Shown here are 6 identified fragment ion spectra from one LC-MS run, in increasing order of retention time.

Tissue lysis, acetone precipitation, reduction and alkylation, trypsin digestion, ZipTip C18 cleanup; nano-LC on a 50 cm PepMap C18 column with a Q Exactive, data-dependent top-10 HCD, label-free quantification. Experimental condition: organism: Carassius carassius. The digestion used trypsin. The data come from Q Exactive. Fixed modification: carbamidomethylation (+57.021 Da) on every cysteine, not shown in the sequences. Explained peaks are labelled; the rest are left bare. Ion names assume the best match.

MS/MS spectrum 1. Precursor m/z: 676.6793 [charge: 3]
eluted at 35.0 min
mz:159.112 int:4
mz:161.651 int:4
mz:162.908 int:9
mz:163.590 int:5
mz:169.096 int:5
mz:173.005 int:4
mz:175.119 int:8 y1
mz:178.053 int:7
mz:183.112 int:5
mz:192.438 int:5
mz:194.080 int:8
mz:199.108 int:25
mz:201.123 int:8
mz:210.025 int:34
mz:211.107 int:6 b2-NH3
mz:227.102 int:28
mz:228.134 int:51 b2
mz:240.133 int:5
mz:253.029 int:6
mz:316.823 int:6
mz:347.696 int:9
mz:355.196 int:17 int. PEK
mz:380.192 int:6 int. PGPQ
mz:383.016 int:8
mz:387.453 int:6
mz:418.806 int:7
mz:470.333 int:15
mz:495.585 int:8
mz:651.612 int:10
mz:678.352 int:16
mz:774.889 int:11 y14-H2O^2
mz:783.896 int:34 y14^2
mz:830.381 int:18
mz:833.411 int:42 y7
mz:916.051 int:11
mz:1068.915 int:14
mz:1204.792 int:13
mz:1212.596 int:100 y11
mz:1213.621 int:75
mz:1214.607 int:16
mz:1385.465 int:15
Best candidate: VQYAPEKPGPQPMVETTR - 90%

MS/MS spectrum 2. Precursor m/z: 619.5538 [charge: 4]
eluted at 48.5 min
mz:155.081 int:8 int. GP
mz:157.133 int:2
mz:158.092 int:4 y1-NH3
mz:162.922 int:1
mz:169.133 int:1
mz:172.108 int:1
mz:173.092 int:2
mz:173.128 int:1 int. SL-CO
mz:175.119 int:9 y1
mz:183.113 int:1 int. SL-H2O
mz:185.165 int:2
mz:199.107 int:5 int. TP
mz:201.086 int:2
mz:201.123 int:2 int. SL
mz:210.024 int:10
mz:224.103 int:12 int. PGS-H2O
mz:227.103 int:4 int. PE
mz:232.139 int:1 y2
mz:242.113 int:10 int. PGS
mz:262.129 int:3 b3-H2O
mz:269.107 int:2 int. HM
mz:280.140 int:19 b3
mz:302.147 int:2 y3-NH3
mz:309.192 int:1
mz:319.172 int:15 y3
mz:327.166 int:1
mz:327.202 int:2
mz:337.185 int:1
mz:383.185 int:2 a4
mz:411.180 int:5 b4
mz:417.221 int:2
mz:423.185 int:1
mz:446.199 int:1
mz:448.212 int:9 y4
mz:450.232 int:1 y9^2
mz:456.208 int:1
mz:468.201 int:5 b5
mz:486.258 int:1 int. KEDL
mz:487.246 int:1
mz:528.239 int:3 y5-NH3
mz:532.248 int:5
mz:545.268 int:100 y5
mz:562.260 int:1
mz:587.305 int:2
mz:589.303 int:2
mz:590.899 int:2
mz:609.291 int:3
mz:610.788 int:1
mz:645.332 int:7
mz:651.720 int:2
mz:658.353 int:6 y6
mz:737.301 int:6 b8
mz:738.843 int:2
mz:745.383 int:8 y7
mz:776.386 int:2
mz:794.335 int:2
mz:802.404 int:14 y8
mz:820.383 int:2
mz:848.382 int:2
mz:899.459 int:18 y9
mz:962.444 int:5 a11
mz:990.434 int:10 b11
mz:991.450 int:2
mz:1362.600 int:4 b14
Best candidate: AAHMGPGDGPVKEDLTPGSLPESGR - 99%

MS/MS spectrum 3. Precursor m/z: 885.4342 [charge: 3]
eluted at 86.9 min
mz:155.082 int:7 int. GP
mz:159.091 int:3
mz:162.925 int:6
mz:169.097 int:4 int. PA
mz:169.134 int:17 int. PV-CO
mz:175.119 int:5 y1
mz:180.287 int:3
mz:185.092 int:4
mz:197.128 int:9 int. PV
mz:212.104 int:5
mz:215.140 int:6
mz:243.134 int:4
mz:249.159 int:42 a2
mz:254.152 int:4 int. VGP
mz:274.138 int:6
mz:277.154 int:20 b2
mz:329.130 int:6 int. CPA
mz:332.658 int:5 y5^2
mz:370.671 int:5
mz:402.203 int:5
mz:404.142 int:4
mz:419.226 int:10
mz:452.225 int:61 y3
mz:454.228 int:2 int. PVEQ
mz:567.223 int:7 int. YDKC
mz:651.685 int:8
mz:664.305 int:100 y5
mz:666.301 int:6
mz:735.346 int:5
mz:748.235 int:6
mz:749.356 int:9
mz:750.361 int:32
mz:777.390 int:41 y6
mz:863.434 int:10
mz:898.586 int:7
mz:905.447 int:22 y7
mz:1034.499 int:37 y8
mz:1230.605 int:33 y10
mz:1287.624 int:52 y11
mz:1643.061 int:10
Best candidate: YIYDKCPAVSAVGPVEQLPDYNR - 90%

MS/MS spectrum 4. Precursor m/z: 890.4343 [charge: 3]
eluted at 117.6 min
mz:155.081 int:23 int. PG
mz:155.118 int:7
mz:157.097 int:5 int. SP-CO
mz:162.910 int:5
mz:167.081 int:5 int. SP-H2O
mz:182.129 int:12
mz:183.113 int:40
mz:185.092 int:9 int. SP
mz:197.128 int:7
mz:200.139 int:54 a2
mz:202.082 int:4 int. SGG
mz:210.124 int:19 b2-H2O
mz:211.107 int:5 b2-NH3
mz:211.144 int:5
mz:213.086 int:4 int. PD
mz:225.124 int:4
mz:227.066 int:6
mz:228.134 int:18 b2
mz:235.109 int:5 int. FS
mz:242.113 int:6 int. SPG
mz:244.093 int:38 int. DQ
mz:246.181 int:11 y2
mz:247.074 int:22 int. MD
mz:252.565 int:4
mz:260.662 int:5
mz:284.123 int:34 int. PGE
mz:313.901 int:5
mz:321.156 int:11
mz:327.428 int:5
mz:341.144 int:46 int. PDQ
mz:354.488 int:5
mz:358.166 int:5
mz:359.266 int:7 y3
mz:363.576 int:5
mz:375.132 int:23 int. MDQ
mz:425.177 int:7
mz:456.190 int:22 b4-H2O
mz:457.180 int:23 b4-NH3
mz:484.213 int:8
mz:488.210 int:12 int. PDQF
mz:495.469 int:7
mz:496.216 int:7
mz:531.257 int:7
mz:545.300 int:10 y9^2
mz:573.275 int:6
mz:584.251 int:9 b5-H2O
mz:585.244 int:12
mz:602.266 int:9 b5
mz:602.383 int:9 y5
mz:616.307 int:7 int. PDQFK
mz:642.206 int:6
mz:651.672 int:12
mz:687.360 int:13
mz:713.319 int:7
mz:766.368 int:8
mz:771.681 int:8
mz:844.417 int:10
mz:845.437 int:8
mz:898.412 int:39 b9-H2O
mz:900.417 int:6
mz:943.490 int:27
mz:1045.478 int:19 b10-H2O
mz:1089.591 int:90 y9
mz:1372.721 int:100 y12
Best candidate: QVMDQISGGFFSPGEPDQFKDIVK - 90%

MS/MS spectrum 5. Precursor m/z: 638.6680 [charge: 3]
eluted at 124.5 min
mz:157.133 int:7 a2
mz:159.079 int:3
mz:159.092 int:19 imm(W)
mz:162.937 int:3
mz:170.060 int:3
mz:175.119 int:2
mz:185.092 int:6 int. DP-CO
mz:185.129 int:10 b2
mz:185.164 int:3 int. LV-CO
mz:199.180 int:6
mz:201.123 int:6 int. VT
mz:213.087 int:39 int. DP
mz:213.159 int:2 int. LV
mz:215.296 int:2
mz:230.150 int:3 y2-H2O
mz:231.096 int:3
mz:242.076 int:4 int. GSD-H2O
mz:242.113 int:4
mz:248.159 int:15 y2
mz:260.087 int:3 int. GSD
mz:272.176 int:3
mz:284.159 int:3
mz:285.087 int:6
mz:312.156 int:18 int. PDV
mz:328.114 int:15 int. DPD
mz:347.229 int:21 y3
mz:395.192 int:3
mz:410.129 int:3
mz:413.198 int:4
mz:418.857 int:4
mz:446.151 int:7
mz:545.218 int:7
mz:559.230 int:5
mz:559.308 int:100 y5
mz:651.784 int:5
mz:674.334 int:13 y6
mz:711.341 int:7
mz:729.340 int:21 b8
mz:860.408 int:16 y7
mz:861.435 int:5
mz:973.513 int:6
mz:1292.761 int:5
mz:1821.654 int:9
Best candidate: IAVGSDADLVLWDPDVTK - 90%

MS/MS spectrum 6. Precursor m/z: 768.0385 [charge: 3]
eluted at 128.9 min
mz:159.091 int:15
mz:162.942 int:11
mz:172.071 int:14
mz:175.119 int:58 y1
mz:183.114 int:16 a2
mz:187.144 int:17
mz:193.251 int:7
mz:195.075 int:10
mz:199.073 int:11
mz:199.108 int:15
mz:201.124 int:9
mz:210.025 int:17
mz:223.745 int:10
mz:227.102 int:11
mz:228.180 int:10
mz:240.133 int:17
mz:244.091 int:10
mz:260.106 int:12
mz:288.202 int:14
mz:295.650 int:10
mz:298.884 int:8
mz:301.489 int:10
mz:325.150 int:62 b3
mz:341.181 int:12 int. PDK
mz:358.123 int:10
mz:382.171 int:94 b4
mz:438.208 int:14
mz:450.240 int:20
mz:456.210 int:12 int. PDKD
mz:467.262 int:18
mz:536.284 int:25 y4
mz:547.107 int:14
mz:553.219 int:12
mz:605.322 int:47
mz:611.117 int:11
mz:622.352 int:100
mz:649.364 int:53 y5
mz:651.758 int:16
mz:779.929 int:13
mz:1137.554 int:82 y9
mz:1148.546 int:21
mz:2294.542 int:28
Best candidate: (pyro)-QVNGINPDKDTPEFDLVFDR - 90%